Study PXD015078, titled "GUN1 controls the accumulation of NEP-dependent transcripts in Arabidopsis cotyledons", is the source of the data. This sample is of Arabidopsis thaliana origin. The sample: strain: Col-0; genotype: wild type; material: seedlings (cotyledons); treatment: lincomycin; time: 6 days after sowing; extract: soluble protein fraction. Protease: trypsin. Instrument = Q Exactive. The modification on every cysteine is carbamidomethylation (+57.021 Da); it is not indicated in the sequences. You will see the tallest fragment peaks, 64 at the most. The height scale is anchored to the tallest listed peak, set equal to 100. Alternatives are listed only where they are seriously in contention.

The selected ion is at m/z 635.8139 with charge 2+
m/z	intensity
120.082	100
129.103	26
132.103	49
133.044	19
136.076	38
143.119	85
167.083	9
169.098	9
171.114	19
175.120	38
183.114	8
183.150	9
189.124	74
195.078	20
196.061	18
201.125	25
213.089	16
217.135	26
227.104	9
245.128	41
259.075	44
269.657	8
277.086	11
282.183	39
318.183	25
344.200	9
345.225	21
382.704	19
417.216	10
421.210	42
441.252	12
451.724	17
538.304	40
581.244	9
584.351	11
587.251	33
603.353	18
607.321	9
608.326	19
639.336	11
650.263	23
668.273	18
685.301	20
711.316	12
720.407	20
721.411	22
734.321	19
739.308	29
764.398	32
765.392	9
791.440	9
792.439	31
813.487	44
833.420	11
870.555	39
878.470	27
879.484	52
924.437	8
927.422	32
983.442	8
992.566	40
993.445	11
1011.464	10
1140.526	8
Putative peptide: FPVPPPECSAGI
Probability correct: 99%
Theoretical neutral mass: 1269.6064 Da | Mass error: +5.4 ppm | Neutral mass: 1269.613 Da | Order taken from the database: F1-P2, P6-E7
Fragment annotation: 120.082 is imm F; 189.124 is y2+; 132.103 is y1+; 421.210 is int. PPPE; 245.128 is b2+; 538.304 is b5+; 927.422 is y9+; 764.398 is b7+; 217.135 is a2+; 171.114 is y2-H2O+; 133.044 is imm C(cam); 668.273 is int. PPPECS; 441.252 is b4+; 993.445 is b9-H2O+; 1011.464 is b9+; 581.244 is int. PPPEC; 344.200 is b3+; 924.437 is b8+